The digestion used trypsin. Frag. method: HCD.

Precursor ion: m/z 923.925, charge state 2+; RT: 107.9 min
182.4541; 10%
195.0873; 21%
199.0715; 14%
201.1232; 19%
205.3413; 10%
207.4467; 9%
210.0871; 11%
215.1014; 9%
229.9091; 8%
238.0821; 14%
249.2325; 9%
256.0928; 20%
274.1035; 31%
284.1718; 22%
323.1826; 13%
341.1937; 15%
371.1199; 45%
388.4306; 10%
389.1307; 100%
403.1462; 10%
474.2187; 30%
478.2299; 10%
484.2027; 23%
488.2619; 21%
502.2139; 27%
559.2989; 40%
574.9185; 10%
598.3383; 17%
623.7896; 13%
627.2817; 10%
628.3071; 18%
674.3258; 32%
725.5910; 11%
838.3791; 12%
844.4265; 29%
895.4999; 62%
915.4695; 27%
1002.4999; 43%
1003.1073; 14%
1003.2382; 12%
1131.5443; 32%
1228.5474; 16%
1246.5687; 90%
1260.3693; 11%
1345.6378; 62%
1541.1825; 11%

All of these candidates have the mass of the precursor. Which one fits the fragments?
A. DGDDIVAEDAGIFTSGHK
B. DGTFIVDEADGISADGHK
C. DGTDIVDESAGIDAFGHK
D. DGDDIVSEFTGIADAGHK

Which one? C, DGTDIVDESAGIDAFGHK. b and y ions matched in the spectrum: 2 for A, 3 for B, 15 for C and 2 for D.

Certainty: near certain, 99%
Peak assignments:
int(GH): 195.09
int(VD): 215.10
b(3)-H2O: 256.09
b(3): 274.10
y(2): 284.17
y(3)-H2O: 323.18
y(3): 341.19
b(4)-H2O: 371.12
b(4): 389.13
int(DESA): 403.15
a(5): 474.22
b(5)-H2O: 484.20
y(4): 488.26
b(5): 502.21
y(5): 559.30
y(12)^2: 623.79
y(6): 674.33
y(8): 844.43
y(9): 915.47
y(10): 1002.50
y(11): 1131.54
y(12): 1246.57
y(13): 1345.64